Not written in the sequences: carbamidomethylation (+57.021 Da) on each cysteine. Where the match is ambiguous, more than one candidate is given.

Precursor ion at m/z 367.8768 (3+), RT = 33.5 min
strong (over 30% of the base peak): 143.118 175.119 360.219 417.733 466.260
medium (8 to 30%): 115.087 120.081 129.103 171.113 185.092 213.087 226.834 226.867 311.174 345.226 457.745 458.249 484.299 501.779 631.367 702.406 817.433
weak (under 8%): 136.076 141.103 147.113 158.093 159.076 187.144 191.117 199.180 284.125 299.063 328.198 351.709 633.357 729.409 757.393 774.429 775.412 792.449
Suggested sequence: VAPDAFRGLR
Estimated confidence: 99%
PTMs: none
Intensity explained: 83%
Cleavages seen: 6 of 9
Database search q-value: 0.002
Protein: Leucine rich alpha-2-glycoprotein 1 (LRG1, A0A9L0T558)
Position in protein: 346-355
Residues the ladder does not order: A5-R7, G8-L9
Ions assigned: 120.08 = imm(F) | 143.12 = a(2) | 158.09 = y(1)-NH3 | 171.11 = b(2) | 175.12 = y(1) | 185.09 = int(PD-CO) | 213.09 = int(PD) | 284.13 = int(APD) | 311.17 = y(8) 3+ | 328.20 = y(3)-NH3 | 345.23 = y(3) | 351.71 = y(6)-NH3 2+ | 360.22 = y(6) 2+ | 417.73 = y(7) 2+ | 457.75 = y(8)-NH3 2+ | 458.25 = y(8)-NH3 2+ 13C | 466.26 = y(8) 2+ | 484.30 = y(4)-NH3 | 501.78 = y(9) 2+ | 631.37 = y(5)-NH3 | 702.41 = y(6)-NH3 | 729.41 = a(7) | 757.39 = b(7) | 817.43 = y(7)-NH3

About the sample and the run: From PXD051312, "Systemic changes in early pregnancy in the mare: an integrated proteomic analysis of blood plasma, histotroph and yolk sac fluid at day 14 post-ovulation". Organism(s): Equus caballus. Conditions of this sample: health: non-pregnant; time: day 14 post-ovulation. Digest: trypsin. Fragmentation method: HCD.